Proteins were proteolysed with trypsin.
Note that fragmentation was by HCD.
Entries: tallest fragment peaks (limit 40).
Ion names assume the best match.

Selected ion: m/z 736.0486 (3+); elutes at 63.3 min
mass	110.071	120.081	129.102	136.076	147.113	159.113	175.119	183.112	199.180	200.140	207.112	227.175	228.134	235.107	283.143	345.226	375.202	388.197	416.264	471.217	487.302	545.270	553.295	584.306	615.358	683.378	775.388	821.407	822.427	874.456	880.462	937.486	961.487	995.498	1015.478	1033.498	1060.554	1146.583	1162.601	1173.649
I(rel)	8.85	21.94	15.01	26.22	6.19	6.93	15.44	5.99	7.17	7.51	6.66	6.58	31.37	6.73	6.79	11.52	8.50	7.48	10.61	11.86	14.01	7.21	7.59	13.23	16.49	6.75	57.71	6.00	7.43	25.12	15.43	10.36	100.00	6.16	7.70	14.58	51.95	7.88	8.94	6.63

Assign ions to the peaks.
120.081 (imm(F)); 175.119 (y1); 200.140 (a2); 207.112 (internal-FS-CO); 228.134 (b2); 235.107 (internal-FS); 345.226 (y3); 375.202 (b3); 388.197 (y7 2+); 416.264 (y4); 471.217 (internal-PASTN); 487.302 (y5); 545.270 (b5-H2O); 584.306 (internal-PASTNI); 615.358 (y6); 775.388 (y7); 822.427 (y16 2+); 874.456 (y8); 961.487 (y9); 1015.478 (b10-H2O); 1033.498 (b10); 1060.554 (y10); 1146.583 (b11); 1173.649 (y11)

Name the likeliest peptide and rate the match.
LNFSTPASTNIVSVC[+57.0215]QAAGLR
Estimated confidence: confident, 99%
Alternative assignments: none